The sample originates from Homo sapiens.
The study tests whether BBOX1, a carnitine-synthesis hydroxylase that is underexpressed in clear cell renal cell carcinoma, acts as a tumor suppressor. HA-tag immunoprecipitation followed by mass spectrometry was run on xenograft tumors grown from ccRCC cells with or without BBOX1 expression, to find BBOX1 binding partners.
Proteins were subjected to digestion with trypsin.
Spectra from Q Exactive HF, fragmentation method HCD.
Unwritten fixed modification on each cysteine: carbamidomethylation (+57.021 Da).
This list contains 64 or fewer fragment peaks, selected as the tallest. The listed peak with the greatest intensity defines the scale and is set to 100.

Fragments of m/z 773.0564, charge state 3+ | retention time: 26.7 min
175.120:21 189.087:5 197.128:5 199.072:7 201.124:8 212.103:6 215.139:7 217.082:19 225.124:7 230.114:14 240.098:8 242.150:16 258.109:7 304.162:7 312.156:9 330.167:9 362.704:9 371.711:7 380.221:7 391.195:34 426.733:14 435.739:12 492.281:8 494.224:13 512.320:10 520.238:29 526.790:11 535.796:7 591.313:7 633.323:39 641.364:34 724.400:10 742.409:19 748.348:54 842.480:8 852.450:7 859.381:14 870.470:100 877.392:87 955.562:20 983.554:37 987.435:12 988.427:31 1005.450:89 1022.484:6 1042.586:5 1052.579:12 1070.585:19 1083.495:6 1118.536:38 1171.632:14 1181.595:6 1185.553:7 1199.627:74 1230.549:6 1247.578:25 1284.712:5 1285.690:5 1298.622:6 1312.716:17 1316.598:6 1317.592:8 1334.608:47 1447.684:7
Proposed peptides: {"IRELE(me)SQISELQEDLESER": 0.45}
Precursor neutral mass: 2316.147 Da
Identified fragments:
  175.120 y1
  304.162 y2
  391.195 y3
  520.238 y4
  633.323 y5
  748.348 y6
  877.392 y7
  1005.450 y8
  1118.536 y9
  1247.578 y10
  1334.608 y11
  1447.684 y12
  512.320 b4
  742.409 b6
  371.711 b6^2+
  870.470 b7
  435.739 b7^2+
  983.554 b8
  492.281 b8^2+
  1070.585 b9
  535.796 b9^2+
  1199.627 b10
  1312.716 b11
  859.381 y7-18
  987.435 y8-18
  988.427 y8-17
  494.224 y8-18^2+
  1230.549 y10-17
  1316.598 y11-18
  1317.592 y11-17
  724.400 b6-18
  362.704 b6-18^2+
  426.733 b7-18^2+
  1052.579 b9-18
  526.790 b9-18^2+
  591.313 b10-18^2+
  842.480 a7
  955.562 a8
  1042.586 a9
  1171.632 a10
  1284.712 a11
  189.087 int SE-28
  199.072 int SE-18
  201.124 int IS
  217.082 int SE
  230.114 int QE-28
  240.098 int QE-18
  242.150 int QI
  258.109 int QE
  312.156 int ISE-18
  330.167 int ISE